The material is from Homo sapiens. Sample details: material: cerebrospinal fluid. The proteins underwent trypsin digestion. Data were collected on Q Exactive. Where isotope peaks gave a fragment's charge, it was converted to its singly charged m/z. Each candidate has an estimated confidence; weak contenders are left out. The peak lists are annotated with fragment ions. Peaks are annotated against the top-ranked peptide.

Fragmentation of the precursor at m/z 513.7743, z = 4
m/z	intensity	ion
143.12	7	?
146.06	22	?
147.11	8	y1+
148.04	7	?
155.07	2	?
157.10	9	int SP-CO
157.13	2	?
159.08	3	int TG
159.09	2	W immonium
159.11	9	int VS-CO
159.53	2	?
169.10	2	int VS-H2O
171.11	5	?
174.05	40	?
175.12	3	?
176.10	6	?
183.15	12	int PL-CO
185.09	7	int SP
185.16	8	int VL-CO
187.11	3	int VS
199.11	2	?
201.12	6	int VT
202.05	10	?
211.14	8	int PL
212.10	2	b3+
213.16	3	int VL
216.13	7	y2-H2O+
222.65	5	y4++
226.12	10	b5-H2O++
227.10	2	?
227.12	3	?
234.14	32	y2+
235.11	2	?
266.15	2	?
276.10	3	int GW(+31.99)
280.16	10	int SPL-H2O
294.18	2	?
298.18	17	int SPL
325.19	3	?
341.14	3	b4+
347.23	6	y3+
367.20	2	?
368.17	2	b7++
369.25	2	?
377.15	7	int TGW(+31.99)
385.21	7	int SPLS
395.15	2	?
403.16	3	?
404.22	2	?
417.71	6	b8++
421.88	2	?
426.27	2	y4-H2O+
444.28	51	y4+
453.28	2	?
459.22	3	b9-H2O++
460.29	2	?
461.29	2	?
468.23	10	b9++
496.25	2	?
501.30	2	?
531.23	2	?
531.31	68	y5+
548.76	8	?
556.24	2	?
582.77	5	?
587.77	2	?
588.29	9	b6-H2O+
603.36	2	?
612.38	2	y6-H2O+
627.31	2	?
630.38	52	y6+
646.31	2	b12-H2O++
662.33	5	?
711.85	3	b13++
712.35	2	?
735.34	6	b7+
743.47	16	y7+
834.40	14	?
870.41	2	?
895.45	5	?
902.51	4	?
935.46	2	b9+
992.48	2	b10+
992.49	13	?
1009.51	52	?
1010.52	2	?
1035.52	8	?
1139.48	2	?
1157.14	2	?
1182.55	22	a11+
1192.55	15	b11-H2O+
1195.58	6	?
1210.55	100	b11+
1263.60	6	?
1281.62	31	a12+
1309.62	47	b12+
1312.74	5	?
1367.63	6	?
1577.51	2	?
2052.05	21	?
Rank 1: GGPEKHEVTGW(+31.99)VLVSPLSK [90%]
PTMs: dioxidation on W11
Calculated monoisotopic mass: 2051.0688 Da
Share of listed intensity explained: 67%
Cleavages seen: 14 of 18
From protein: Insulin-like growth factor-binding protein 7 (IGFBP7, Q16270)
Residues: 222-240
Measured neutral mass: 2051.068 Da